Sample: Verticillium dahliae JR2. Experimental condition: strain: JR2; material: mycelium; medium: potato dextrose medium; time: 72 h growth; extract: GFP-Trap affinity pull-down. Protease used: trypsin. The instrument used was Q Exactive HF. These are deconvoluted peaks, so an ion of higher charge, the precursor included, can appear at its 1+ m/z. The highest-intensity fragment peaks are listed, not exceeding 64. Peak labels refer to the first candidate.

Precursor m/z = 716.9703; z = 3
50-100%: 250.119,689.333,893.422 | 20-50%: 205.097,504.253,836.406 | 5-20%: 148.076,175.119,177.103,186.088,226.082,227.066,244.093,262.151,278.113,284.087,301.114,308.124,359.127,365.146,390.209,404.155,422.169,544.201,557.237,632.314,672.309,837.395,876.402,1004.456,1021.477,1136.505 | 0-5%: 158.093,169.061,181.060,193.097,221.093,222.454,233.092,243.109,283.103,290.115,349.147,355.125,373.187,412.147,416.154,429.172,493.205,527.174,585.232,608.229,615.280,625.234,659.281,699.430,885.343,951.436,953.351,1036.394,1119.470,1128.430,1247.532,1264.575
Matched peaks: [(175.119, "y1 +R"), (262.151, "y2 +S"), (390.209, "y3 +Q"), (504.253, "y4 +N"), (632.314, "y5 +Q"), (689.333, "y6 +G"), (836.406, "y7 +F"), (893.422, "y8 +G"), (1021.477, "y9 +Q"), (1136.505, "y10 +D"), (1264.575, "y11 +Q"), (278.113, "b2 +(cam)-GY"), (365.146, "b3 +S"), (422.169, "b4 +G"), (585.232, "b5 +Y"), (885.343, "b8 +GQD"), (1128.430, "b10 +QD"), (158.093, "y1-NH3"), (373.187, "y3-NH3"), (615.280, "y5-NH3"), (672.309, "y6-NH3"), (876.402, "y8-NH3"), (1004.456, "y9-NH3"), (1119.470, "y10-NH3"), (1247.532, "y11-NH3"), (404.155, "b4-H2O"), (250.119, "a2"), (557.237, "a5"), (177.103, "int GF-CO"), (186.088, "int GQ"), (193.097, "int GY-CO"), (205.097, "int GF"), (221.093, "int GY"), (243.109, "int QN"), (244.093, "int QD"), (290.115, "int YSG-H2O"), (301.114, "int GQD"), (308.124, "int YSG"), (429.172, "int GQDQ")]
Ranking:
- (cam)-GYSGYGQDQDQGFGQNQSR - 0.65
Measured neutral mass: 2147.889 Da